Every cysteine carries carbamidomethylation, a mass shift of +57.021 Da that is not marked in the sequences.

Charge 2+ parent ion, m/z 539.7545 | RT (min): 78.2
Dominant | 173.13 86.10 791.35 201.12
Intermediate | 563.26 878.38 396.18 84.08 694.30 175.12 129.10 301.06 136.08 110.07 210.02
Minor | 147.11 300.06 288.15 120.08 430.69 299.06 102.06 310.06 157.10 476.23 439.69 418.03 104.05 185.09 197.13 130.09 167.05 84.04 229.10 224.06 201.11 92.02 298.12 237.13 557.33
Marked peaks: 173.13 -> a2, 86.10 -> imm L/I, 791.35 -> y6, 201.12 -> b2, 563.26 -> y4, 878.38 -> y7, 396.18 -> y6^2, 694.30 -> y5, 175.12 -> y1, 288.15 -> b3, 430.69 -> y7-H2O^2, 157.10 -> internal-SP-CO, 476.23 -> y3, 439.69 -> y7^2, 104.05 -> imm M, 185.09 -> internal-SP, 229.10 -> internal-PM, 201.11 -> internal-PM-CO
Assignment: SLSPMSWDR (very strong)
PTMs: none
Chemical formula: C46H71N13O15S
Calculated mass: 1077.4913 Da
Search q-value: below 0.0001
From protein: Squalene-hopene cyclase (BATR1942_08330, A0ABM5LXG9)
Order taken from the database: S1-L2, W7-D8

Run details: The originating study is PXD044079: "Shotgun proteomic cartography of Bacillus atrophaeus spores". The biological source of the sample is Bacillus atrophaeus ATCC 9372. The sample: strain: ATCC 9372; material: spores; extract: SDS-PAGE single band, trypsin digest. Protease used: trypsin. Run on Q Exactive HF.